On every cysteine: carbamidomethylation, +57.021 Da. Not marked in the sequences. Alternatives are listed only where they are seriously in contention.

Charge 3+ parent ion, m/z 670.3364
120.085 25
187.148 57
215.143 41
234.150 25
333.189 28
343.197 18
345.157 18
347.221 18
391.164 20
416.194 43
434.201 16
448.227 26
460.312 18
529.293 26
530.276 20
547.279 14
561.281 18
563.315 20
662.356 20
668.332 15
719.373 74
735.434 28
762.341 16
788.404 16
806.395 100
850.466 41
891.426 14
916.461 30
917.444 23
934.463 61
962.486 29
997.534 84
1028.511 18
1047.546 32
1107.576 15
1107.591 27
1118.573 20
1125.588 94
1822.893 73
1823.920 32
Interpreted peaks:
333.19 → y3 +ASR
448.23 → y4 +D
561.28 → y5 +L
662.36 → y6 +T
719.37 → y7 +G
806.40 → y8 +S
934.46 → y9 +Q
1047.55 → y10 +L
1118.57 → y11 +A
788.40 → y15++
434.20 → b4
547.28 → b5 +I
891.43 → b8 +SAW
962.49 → b9 +A
916.46 → y9-H2O
917.44 → y9-NH3
416.19 → b4-H2O
529.29 → b5-H2O
530.28 → b5-NH3
345.16 → internal SAW
Candidates, best first: {"AFNTISAWALQSGTLDASR": 0.99}
Modifications: none | Calculated mass: 2008.0014 Da | Bond coverage: 11 of 18 | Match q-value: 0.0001 | Precursor neutral mass: 2007.987 Da | Stretches of unproven order: A1-T4, S6-W8, A17-R19
Probable co-eluting peptide: TIQFDFQILSK/2 at m/z 670.36, with b3 343.20, y4 460.31, y6 735.43, y7 850.47, y8 997.53, y9 1125.59

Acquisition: Protein cleavage by trypsin.